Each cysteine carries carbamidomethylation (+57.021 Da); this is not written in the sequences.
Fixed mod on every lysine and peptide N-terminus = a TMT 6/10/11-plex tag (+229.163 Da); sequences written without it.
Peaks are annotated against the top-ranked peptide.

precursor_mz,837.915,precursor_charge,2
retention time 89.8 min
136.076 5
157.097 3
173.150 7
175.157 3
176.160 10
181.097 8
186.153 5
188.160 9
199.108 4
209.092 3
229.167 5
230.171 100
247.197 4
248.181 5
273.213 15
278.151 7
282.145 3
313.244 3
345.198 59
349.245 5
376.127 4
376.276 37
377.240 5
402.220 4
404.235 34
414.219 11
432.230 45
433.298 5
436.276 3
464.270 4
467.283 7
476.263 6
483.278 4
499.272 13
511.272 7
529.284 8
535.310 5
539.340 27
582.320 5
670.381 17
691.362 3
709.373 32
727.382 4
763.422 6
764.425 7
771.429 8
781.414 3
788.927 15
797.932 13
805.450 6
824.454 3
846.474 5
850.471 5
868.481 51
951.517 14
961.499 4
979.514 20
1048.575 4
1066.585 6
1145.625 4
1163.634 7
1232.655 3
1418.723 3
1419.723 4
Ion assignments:
ion	m/z
Y immonium	136.076
internal PT-H2O	181.097
internal PT	199.108
cleaved tag	230.171
internal SPP	282.145
b1	345.198
internal PPT[Phospho]	376.127
y1	376.276
a2	404.235
b2-H2O	414.219
b2	432.230
y6-H3PO4²⁺	476.263
b3-H2O	511.272
b3	529.284
y2	539.340
y3	670.381
b5-H3PO4	709.373
y4	771.429
parent-H3PO4²⁺	788.927
y5-H2O	850.471
y5	868.481
y6-H3PO4	951.517
y7-H3PO4	1048.575
y8-H3PO4	1145.625
y9-H3PO4	1232.655
Assignment: DSPPT[Phospho]PTMYK
Estimated confidence: very high, 98%
Formula: C66[13C]8H118N13[15N]2O24PS | Monoisotopic mass: 1673.8142 Da | Matched intensity: 68% | Bonds covered: 8 of 9 | Source protein: Palmitoyltransferase ZDHHC5 (Zdhhc5, Q8VDZ4) | Residues: 344-353

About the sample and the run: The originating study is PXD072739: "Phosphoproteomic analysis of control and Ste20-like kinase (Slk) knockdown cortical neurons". The sample analysed here came from Mus musculus. Neurons lysed in SDS buffer with phosphatase inhibitors, lyophilized, trypsin digested, TMT10plex labelled, pooled, phosphopeptide enriched, fractionated by hydrophilic ion chromatography, analysed by nano LC-MS/MS on a Q Exactive. Sample details: material: cultured cortical neurons; time: 14-15 days in vitro; medium: Basal Medium Eagle with B-27, FBS, glucose, L-glutamine; extract: phosphopeptide enrichment; mixed conditions: control vector (channels 126-128C) and Slk knockdown shRNA (channels 129N-131). The sample was digested using trypsin. Fragment spectra were generated by HCD and measured on Q Exactive.